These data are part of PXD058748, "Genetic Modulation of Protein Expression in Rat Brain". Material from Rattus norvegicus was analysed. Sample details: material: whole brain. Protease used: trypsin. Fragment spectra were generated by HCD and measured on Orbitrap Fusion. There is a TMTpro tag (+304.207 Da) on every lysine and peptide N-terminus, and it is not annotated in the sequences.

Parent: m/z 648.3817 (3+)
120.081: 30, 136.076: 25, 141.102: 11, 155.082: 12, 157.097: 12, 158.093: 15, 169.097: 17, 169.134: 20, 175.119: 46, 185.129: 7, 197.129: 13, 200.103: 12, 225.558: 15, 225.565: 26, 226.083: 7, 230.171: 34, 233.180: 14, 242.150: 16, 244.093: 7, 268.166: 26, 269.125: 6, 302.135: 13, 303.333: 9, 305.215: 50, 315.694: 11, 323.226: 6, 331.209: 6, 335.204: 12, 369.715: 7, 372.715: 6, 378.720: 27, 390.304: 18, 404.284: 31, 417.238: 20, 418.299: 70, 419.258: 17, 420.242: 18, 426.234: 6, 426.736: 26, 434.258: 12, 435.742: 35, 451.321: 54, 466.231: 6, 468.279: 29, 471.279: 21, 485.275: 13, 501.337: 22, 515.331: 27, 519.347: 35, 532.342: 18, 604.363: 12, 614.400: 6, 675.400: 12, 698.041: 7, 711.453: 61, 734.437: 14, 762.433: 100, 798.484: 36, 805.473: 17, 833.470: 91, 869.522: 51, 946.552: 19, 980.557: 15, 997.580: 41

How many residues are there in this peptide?
It contains 16 residues.

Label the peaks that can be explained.
175.119 = y1 | 331.209 = y3 | 515.331 = y5 | 614.400 = y6 | 711.453 = y7 | 798.484 = y8 | 869.522 = y9 | 997.580 = y10 | 418.299 = b1 | 519.347 = b2 | 762.433 = b4 | 833.470 = b5 | 946.552 = b6 | 158.093 = y1-NH3 | 980.557 = y10-NH3 | 501.337 = b2-H2O | 390.304 = a1 | 734.437 = a4 | 805.473 = a5 | 157.097 = int. GV | 169.134 = int. PV-CO | 185.129 = int. AL | 197.129 = int. PV | 200.103 = int. QA | 226.083 = int. EN-H2O | 242.150 = int. LQ | 244.093 = int. EN | 268.166 = int. PVA | 305.215 = whole tag

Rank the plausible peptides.
1) LTENALQASPVALGVR (firm, 99%)